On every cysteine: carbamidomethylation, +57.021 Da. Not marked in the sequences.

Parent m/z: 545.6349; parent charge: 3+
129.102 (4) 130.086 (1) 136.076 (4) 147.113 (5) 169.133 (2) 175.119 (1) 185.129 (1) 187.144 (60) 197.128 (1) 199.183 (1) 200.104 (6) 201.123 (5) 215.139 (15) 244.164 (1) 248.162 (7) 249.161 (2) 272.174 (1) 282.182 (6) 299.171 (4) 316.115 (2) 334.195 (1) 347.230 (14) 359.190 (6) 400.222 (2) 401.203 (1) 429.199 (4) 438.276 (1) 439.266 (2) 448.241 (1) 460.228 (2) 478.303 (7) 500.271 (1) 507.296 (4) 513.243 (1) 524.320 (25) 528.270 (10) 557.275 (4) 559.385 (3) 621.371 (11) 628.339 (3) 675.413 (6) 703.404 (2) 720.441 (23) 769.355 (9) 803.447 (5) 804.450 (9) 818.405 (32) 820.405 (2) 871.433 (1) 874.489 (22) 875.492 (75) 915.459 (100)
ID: NKPLAPVPPNFTPDK, 0.90
Formula: C76H119N19O21
Bond coverage: 6 of 14
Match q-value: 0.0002
Neutral mass: 1633.883 Da
Stretches of unproven order: N1-A5, P9-T12, P13-D14
Annotation:
129.102 (4)[y1-18] 130.086 (1)[y1-17] 136.076 (4)[?] 147.113 (5)[y1] 169.133 (2)[int. PV-28] 175.119 (1)[?] 185.129 (1)[int. LA] 187.144 (60)[?] 197.128 (1)[int. PV] 199.183 (1)[?] 200.104 (6)[?] 201.123 (5)[?] 215.139 (15)[?] 244.164 (1)[?] 248.162 (7)[?] 249.161 (2)[?] 272.174 (1)[?] 282.182 (6)[int. PLA] 299.171 (4)[?] 316.115 (2)[?] 334.195 (1)[?] 347.230 (14)[?] 359.190 (6)[y3] 400.222 (2)[?] 401.203 (1)[?] 429.199 (4)[?] 438.276 (1)[?] 439.266 (2)[?] 448.241 (1)[?] 460.228 (2)[?] 478.303 (7)[int. PLAPV] 500.271 (1)[?] 507.296 (4)[b5-17] 513.243 (1)[?] 524.320 (25)[b5] 528.270 (10)[?] 557.275 (4)[int. PPNFT] 559.385 (3)[?] 621.371 (11)[b6] 628.339 (3)[?] 675.413 (6)[?] 703.404 (2)[?] 720.441 (23)[b7] 769.355 (9)[?] 803.447 (5)[?] 804.450 (9)[?] 818.405 (32)[y7] 820.405 (2)[?] 871.433 (1)[?] 874.489 (22)[?] 875.492 (75)[?] 915.459 (100)[y8]

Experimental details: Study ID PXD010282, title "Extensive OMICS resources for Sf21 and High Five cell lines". Species in the dataset: Spodoptera frugiperda and Trichoplusia ni. Recorded for this sample: strain: High Five; material: cells; extract: tryptic peptides, high pH reversed-phase prefractionated; method: MaxQuant Andromeda peak list, HCD FTMS. Proteins were cut into peptides with trypsin. Peaks come from MaxQuant's processed lists, in which most multiply charged fragments are given as 1+.